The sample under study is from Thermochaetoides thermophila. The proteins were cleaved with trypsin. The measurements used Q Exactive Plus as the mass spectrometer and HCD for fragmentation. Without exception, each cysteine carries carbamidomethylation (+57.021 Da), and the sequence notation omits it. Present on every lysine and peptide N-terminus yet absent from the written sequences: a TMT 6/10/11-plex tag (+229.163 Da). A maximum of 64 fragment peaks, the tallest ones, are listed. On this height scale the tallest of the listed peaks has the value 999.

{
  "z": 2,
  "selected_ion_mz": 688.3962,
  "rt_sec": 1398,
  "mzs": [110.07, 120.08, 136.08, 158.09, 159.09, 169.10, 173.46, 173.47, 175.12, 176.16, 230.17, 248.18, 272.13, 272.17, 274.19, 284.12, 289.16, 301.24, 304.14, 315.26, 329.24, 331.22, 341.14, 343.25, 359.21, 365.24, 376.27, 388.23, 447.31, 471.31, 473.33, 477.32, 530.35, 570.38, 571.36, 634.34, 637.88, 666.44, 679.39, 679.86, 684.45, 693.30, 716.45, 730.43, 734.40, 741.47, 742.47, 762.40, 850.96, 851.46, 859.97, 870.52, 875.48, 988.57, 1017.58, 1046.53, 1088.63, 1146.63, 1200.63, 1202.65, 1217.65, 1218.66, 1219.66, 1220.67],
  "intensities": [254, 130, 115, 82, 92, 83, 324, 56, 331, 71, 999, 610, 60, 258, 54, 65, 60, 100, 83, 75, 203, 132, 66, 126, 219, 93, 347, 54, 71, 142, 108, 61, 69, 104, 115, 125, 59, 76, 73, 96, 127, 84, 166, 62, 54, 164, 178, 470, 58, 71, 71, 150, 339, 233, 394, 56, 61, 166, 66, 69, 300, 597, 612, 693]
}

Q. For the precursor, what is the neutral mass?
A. The calculation (m/z − 1.00728) × 2 returns 1374.778 Da.

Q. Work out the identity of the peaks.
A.
175.12,y1
289.16,y3
388.23,y4
870.52,y9
1017.58,y10
359.21,b1
634.34,b4
762.40,b5
875.48,b6
988.57,b7
158.09,y1-NH3
272.13,y3-NH3
331.22,a1
734.40,a5
679.39,prec-H2O++
120.08,Imm-F
230.17,cleaved tag

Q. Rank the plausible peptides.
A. EFGAQIIVGGR [0.99]

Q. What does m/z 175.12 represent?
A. m/z 175.12 is identified as y1, representing the last residue (R), charge 1+.

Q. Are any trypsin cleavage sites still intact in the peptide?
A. Zero missed sites.

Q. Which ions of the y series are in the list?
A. y1, y3, y4, y9 and y10.